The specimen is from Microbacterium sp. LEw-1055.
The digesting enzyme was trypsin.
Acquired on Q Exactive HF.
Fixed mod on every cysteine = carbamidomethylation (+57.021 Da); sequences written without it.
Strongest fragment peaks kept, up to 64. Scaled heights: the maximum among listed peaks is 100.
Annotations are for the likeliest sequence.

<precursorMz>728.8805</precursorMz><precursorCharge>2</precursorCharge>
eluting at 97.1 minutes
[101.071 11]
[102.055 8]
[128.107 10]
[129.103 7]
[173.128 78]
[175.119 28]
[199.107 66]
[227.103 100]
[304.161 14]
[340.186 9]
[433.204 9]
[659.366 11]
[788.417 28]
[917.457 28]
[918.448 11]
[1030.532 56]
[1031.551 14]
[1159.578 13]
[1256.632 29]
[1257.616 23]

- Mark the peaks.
  102.055 -> E immonium | 173.128 -> a2 | 175.119 -> y1 | 199.107 -> PE-28 internal | 227.103 -> PE internal | 304.161 -> y2 | 340.186 -> PEL internal | 433.204 -> y3 | 659.366 -> y5 | 788.417 -> y6 | 917.457 -> y7 | 1030.532 -> y8 | 1159.578 -> y9 | 1256.632 -> y10

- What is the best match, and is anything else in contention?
  TVPELEELLEER (high)

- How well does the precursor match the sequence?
  Theoretical m/z = 728.8801, thus error = +0.5 ppm.

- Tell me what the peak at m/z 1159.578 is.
  The signal at m/z 1159.578 is annotated y9: the last 9 residues (ELEELLEER), charge 1+.

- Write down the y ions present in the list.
  y1, y2, y3, y5, y6, y7, y8, y9 and y10.